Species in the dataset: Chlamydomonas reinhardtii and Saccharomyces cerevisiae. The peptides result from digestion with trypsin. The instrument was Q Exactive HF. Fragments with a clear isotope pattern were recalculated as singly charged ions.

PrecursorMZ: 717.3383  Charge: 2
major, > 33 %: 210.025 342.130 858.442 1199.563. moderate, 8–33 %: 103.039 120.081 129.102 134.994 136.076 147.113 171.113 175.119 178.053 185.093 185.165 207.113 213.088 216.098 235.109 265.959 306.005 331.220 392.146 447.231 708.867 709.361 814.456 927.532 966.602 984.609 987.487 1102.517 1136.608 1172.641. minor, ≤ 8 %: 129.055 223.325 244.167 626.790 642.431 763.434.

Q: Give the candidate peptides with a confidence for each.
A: YAPDEPNSLSGQR (secure, 99%)

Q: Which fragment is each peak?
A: y1 = 175.12; y4 = 447.23; y8 = 858.44; y9 = 987.49; y10 = 1102.52; y11 = 1199.56; b2 = 235.11; a2 = 207.11; int. PDE = 342.13; imm(Y) = 136.08

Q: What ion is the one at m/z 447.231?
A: The identity of the m/z 447.231 peak is y4: the last 4 residues (SGQR), charge 1+.

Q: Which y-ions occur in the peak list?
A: y1, y4, y8, y9, y10 and y11.

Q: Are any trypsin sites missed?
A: Zero.